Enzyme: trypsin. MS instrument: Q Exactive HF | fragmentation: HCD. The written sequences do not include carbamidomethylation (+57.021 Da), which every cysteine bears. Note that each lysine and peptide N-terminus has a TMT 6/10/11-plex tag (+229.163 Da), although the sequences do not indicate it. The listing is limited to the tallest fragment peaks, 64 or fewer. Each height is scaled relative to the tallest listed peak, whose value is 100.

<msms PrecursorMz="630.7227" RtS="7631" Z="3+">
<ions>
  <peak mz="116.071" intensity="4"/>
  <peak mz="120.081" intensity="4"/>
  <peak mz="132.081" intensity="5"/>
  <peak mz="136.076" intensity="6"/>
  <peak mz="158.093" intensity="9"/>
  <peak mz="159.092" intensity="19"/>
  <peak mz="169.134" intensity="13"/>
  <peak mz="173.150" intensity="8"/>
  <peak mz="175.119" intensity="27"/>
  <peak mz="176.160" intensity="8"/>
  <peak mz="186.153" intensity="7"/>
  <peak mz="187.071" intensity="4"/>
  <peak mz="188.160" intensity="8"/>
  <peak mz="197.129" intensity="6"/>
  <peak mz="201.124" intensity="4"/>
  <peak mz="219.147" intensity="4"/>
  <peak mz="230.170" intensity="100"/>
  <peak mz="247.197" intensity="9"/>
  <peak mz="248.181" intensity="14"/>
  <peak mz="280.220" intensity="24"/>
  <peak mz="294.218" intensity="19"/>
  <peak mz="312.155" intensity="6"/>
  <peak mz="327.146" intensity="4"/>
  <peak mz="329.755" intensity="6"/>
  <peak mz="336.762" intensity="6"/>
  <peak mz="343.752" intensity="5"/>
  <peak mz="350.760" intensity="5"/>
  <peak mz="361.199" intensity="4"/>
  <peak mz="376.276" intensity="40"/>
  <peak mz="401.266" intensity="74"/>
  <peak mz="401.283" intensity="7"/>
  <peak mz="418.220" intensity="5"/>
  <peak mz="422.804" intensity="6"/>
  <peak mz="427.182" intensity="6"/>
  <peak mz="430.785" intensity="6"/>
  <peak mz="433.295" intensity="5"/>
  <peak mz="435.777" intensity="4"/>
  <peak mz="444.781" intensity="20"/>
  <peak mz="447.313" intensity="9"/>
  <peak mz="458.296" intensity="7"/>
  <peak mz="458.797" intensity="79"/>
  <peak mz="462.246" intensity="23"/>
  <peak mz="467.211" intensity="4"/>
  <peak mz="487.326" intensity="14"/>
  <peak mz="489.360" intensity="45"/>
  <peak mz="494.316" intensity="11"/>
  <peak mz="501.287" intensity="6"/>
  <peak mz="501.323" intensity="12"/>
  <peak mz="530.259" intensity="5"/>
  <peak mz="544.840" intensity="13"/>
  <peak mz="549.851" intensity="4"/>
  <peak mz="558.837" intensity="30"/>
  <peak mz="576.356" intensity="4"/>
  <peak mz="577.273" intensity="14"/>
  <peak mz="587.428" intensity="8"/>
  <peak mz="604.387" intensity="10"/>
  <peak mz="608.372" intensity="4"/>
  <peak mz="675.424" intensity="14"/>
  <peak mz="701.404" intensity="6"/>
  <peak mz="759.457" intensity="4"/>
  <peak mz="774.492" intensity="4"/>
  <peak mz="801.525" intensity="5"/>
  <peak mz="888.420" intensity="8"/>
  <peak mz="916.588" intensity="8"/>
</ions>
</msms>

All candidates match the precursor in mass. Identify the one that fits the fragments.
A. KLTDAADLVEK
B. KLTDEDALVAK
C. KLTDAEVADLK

C, peptide KLTDAEVADLK. b and y ions matched: 9 for A, 8 for B and 15 for C.

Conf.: confident, 99%
Annotated peaks:
whole tag 230.170
b1++ 294.218
b2++ 350.760
y1 376.276
b3++ 401.283
b4++ 458.797
y2 489.360
b5++ 494.316
b6++ 558.837
b1 587.428
y3 604.387
b7++ 608.372
y4 675.424
b9++ 701.404
y5 774.492
b4 916.588